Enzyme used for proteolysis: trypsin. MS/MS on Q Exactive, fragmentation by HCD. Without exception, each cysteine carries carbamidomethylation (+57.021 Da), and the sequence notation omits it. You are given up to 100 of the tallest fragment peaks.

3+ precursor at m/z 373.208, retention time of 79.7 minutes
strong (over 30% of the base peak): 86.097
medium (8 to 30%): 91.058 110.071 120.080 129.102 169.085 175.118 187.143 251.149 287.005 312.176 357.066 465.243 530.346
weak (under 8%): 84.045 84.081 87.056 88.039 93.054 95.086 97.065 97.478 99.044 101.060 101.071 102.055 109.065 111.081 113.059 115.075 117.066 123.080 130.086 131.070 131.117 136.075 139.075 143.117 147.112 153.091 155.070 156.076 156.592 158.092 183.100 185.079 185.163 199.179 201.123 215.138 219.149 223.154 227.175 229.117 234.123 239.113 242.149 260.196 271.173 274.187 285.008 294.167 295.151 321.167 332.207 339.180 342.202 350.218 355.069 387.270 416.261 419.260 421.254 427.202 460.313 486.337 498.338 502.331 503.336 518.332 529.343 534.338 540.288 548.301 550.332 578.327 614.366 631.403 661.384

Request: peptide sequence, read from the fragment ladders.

The uncharged mass of the precursor at m/z 373.208 (3+) is 1116.602 Da.

y ions: C-terminus first, starting mass water plus a proton (19.018):
y1 175.118: +156.100 = R
y2 312.176: +137.058 = H
y3 427.202: +115.026 = D
y4 540.288: +113.086 = L/I
MH+ exceeds the last y ion by 577.32, corresponding to a gap, left open

b-ion ladder, read starting at the N-terminus, from a single proton (1.007):
b2 251.149: +250.142 = a mass that would fit H + L/I
b3 350.218: +99.069 = V
b4 465.243: +115.025 = D
b5 578.327: +113.084 = L/I

So far the sequence reads [gap 250.142]VDLLDHR, with masses in place of the unread parts. Each L may be isoleucine.

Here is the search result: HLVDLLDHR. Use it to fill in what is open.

HL weighs 250.143, for the gap of 250.142.
Its calculated mass is 1116.604 Da, and the precursor gives 1116.602.

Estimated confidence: 99%
Assigned peaks: 175.118 = y(1) | 312.176 = y(2) | 156.592 = y(2)^2 | 427.202 = y(3) | 540.288 = y(4) | 251.149 = b(2) | 350.218 = b(3) | 465.243 = b(4) | 578.327 = b(5) | 158.092 = y(1)-17 | 294.167 = y(2)-18 | 295.151 = y(2)-17 | 332.207 = b(3)-18 | 223.154 = a(2) | 550.332 = a(5) | 199.179 = internal LL-28 | 201.123 = internal DL-28 | 227.175 = internal LL | 229.117 = internal DL | 342.202 = internal DLL | 86.097 = imm L/I | 88.039 = imm D | 110.071 = imm H